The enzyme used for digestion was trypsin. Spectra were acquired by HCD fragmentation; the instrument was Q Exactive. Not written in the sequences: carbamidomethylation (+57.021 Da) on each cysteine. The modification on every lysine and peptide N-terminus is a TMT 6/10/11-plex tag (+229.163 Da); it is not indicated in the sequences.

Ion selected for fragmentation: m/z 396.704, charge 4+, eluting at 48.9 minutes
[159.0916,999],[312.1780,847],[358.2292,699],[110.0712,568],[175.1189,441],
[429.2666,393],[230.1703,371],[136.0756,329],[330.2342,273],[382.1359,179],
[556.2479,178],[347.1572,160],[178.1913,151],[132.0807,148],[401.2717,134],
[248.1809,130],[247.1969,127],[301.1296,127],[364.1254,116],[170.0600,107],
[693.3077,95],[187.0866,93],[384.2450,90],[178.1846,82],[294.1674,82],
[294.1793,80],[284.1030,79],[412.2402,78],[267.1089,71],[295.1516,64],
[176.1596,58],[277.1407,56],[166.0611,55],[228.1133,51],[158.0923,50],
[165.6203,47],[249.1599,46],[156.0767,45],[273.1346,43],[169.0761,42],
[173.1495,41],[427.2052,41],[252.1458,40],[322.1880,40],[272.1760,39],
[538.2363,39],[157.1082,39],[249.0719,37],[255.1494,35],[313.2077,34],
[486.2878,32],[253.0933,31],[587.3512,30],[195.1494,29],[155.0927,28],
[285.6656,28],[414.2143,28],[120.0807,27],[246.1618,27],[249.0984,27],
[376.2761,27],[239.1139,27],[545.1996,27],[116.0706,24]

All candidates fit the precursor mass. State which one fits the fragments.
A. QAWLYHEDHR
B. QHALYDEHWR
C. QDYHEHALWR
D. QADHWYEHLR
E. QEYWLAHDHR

Pick A, QAWLYHEDHR. Matched fragment ions of the b and y series: 8 for A, 2 for B, 2 for C, 3 for D and 4 for E.

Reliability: 99%
What each peak is:
| m/z | ion |
|---|---|
| 175.1189 | y1 +R |
| 312.1780 | y2 +H |
| 427.2052 | y3 +D |
| 556.2479 | y4 +E |
| 693.3077 | y5 +H |
| 347.1572 | y5(2+) |
| 358.2292 | b1 +Q |
| 429.2666 | b2 +A |
| 157.1082 | y1-H2O |
| 158.0923 | y1-NH3 |
| 294.1674 | y2-H2O |
| 295.1516 | y2-NH3 |
| 538.2363 | y4-H2O |
| 412.2402 | b2-NH3 |
| 330.2342 | a1 |
| 401.2717 | a2 |
| 587.3512 | a3 |
| 239.1139 | internal HE-CO |
| 249.0984 | internal HE-H2O |
| 253.0933 | internal DH |
| 267.1089 | internal HE |
| 273.1346 | internal YH-CO |
| 301.1296 | internal YH |
| 364.1254 | internal HED-H2O |
| 382.1359 | internal HED |
| 414.2143 | internal LYH |
| 545.1996 | internal YHED |
| 110.0712 | imm H |
| 136.0756 | imm Y |
| 159.0916 | imm W |
| 230.1703 | tag ion |